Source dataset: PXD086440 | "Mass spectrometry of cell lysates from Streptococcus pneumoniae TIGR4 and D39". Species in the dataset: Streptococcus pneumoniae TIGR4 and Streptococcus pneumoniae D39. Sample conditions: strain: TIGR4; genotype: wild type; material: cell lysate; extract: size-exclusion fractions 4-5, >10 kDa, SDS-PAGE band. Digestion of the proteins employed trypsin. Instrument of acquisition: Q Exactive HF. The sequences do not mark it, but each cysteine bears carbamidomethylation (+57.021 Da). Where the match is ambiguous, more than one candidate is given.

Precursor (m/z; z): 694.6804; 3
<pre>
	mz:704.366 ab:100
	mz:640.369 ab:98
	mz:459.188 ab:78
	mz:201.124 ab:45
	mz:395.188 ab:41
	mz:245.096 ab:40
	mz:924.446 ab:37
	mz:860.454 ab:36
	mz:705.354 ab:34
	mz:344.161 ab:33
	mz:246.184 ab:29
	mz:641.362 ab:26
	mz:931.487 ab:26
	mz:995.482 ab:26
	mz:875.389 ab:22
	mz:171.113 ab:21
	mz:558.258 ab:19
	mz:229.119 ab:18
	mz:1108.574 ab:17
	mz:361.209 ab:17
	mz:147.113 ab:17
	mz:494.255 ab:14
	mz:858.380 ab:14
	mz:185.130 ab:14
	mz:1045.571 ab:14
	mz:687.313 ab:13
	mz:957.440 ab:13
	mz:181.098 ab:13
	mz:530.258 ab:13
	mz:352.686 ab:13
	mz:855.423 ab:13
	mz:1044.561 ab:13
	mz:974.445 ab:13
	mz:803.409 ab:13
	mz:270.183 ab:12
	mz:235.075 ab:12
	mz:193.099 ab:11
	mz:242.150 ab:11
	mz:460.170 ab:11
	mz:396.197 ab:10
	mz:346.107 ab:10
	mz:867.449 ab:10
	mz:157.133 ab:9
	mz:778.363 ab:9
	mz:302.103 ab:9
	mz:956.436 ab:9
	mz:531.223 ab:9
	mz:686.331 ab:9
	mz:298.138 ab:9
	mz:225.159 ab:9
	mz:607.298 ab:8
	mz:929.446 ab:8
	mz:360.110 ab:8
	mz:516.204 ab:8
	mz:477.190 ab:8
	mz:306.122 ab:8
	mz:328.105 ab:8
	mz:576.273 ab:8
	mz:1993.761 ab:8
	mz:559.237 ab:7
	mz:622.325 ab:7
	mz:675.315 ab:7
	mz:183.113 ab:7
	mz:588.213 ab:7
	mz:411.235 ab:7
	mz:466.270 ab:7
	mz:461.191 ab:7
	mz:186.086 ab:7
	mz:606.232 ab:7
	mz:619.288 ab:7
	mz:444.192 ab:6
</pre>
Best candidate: GLVESM[Oxidation]ANGVLAGYPM[Oxidation]VDVK
Chance of being right: 99%
PTMs: oxidation on M6 and oxidation on M16 | Molecular formula: C90H148N22O30S2 | Calculated monoisotopic mass: 2081.0173 Da | Cleavages seen: 10 of 19 | Measured neutral mass: 2081.019 Da | Order not shown by the fragments: G1-L2, E4-G9, G13-Y14, P15-V17
Marked peaks: 147.11 is y1, 171.11 is b2, 242.15 is LAG internal, 246.18 is y2, 270.18 is b3, 352.69 is y6++, 361.21 is y3, 558.26 is PM[Oxidation]VDV internal, 640.37 is y6-CH4SO, 686.33 is b7-H2O, 704.37 is y6, 858.38 is b9-NH3, 860.45 is y8-CH4SO, 875.39 is b9, 924.45 is y8, 931.49 is y9-CH4SO, 956.44 is b10-H2O, 957.44 is b10-NH3, 974.45 is b10, 995.48 is y9, 1108.57 is y10